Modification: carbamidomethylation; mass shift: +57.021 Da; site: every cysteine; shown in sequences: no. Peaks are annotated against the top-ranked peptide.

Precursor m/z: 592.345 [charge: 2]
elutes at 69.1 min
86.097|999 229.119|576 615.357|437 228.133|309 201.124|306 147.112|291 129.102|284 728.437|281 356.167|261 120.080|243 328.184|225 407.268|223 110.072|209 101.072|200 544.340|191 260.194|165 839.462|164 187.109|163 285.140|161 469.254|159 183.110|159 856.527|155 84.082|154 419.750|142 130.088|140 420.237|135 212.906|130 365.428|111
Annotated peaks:
147.11: y(1) +K
260.19: y(2) +L
407.27: y(3) +F
615.36: y(5) +AH
728.44: y(6) +I
229.12: b(2) +LD
328.18: b(3) +V
129.10: y(1)-H2O
130.09: y(1)-NH3
839.46: y(7)-NH3
420.24: y(7)-NH3^2
201.12: a(2)
228.13: int. VQ
356.17: int. AHF
469.25: int. IAHF
86.10: Imm-L/I
101.07: Imm-Q
110.07: Imm-H
120.08: Imm-F
Call: LDVQIAHFLK
Estimated confidence: 0.99
Formula: C56H90N14O14; Calculated monoisotopic mass: 1182.6761 Da; Matched intensity: 80%; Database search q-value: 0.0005; Species: Streptococcus pneumoniae; Observed mass: 1182.675 Da; Order taken from the database: L1-D2, A6-H7

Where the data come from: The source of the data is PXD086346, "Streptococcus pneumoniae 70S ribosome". This sample is of Streptococcus pneumoniae TIGR4 origin. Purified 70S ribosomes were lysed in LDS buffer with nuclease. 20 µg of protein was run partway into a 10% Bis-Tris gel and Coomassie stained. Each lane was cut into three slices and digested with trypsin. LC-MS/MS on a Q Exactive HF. Sample conditions: strain: TIGR4; material: purified 70S ribosome; genotype: wild type; extract: in-gel trypsin digest, three gel slices. Protease: trypsin. These spectra were measured on Q Exactive HF.